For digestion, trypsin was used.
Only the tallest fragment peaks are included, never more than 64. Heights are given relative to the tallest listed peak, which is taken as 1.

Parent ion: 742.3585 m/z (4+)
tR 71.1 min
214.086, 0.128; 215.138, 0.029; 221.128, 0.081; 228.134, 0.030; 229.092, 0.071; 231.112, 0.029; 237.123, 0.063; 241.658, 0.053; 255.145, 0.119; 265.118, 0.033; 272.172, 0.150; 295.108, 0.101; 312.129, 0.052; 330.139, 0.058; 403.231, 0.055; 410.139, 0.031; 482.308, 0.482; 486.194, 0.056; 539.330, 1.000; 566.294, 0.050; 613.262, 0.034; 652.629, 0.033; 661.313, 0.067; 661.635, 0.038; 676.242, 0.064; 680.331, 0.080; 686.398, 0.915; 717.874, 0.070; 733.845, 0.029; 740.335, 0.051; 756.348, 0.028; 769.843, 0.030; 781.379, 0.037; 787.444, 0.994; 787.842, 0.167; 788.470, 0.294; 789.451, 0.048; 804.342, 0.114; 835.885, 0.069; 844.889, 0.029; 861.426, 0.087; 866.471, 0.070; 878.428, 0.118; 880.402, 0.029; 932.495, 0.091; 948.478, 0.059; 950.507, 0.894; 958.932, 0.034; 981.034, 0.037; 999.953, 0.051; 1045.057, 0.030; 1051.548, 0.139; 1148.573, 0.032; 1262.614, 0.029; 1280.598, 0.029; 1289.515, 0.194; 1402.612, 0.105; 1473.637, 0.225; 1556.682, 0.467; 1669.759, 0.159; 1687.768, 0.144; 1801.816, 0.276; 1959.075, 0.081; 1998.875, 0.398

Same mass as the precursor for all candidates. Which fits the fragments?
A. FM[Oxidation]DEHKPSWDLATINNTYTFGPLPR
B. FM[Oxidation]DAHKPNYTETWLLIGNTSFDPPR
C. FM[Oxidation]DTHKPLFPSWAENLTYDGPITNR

A, which is FM[Oxidation]DEHKPSWDLATINNTYTFGPLPR.

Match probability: 99%
Annotated peaks: 272.17 y2, 482.31 y4, 241.66 y4²⁺, 539.33 y5, 686.40 y6, 787.44 y7, 950.51 y8, 1051.55 y9, 295.11 b2, 410.14 b3, 676.24 b5, 804.34 b6, 330.14 b8³⁺, 1289.52 b10, 1402.61 b11, 1473.64 b12, 787.84 b13²⁺, 1687.77 b14, 1801.82 b15, 255.15 y2-NH3, 932.50 y8-H2O, 1148.57 y10-NH3, 1262.61 y11-NH3, 231.11 b2-CH4SO, 740.34 b6-CH4SO, 486.19 b8-NH3²⁺, 1556.68 b13-H2O, 1669.76 b14-H2O, 835.89 b14-NH3²⁺, 1998.88 b17-H2O, 999.95 b17-H2O²⁺, 215.14 int(TI), 228.13 int(IN), 229.09 int(NN), 237.12 int(TY-CO), 265.12 int(TY)
Likely co-fragmented peptide: VVLAAC[Carbamidomethyl]SWQRPHLIVLDEPTNYLDR (4+, m/z 742.14): 403.23 y3, 566.29 y4, 680.33 y5, 781.38 y6